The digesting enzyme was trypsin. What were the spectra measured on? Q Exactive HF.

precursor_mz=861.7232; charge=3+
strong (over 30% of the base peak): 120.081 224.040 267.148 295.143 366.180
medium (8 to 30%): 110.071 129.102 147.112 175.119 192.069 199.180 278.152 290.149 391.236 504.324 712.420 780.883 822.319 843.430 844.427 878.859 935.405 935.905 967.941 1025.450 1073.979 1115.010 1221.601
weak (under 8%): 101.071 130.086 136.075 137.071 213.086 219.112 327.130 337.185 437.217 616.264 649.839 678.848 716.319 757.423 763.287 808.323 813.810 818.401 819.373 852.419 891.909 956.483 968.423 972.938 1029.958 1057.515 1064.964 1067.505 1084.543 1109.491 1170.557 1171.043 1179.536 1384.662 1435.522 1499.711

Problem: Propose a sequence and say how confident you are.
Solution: FFAAPDNGTYDYHQEDAHILMK [99%]

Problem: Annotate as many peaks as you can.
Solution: 147.11 y(1) | 278.15 y(2) | 391.24 y(3) | 504.32 y(4) | 712.42 y(6) | 956.48 y(8) | 1084.54 y(9) | 1221.60 y(10) | 1384.66 y(11) | 967.94 y(16)^2+ | 1025.45 y(17)^2+ | 1073.98 y(18)^2+ | 1109.49 y(19)^2+ | 295.14 b(2) | 366.18 b(3) | 437.22 b(4) | 878.86 b(15)^2+ | 129.10 y(1)-H2O | 130.09 y(1)-NH3 | 1067.51 y(9)-NH3 | 1064.96 y(18)-H2O^2+ | 267.15 a(2) | 213.09 int. PD | 219.11 int. FA | 290.15 int. FAA | 327.13 int. PDN | 101.07 imm Q | 110.07 imm H | 120.08 imm F | 136.08 imm Y

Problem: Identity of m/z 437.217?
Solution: That's b(4) at m/z 437.217, in other words the first 4 residues (FFAA), charge 1+.

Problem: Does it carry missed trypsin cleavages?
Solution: No missed cleavages.

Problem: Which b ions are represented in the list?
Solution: b2, b3, b4 and b15.